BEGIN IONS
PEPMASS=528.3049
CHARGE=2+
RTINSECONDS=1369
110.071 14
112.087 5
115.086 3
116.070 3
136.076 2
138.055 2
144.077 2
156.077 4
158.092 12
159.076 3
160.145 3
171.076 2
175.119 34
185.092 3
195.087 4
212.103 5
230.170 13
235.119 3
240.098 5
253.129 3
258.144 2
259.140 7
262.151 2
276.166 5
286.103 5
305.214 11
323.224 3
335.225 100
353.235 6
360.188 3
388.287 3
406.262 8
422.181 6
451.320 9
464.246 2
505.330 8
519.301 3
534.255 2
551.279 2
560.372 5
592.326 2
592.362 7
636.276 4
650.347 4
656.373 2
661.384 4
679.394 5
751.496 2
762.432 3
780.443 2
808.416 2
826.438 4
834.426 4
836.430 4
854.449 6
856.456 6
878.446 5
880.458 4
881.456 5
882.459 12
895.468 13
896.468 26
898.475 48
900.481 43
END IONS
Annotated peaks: 112.087 R-NH3 immonium, 158.092 y1-NH3, 175.119 y1, 259.140 y2-NH3, 276.166 y2, 305.214 tag ion, 360.188 y3-NH3, 406.262 b1, 464.246 y4, 505.330 b2, 519.301 parent-H2O 2+, 534.255 y5-NH3, 551.279 y5, 592.362 b3, 650.347 y6, 661.384 b4-H2O, 679.394 b4, 762.432 b5-H2O, 780.443 b5
Ranked matches:
1. (tmtpro)-TVSSTTR	confident, 99%
Chemical formula: C37[13C]7H79N11[15N]2O16 | Theoretical neutral mass: 1054.5943 Da | Mass error: +0.9 ppm | Backbone bonds with an ion: 6 of 6 | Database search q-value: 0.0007 | From protein: Disks large-associated protein 5 (Dlgap5, Q8K4R9) | Taxon: Mus musculus | Observed mass: 1054.595 Da | Order taken from the database: none

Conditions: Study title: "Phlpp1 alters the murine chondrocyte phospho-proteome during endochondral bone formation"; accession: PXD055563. This sample is of Mus musculus origin. Conditions of this sample: material: chondrocytes; extract: total protein (unenriched); fraction: 09. The digestion used trypsin. Data acquired on Orbitrap Fusion Lumos.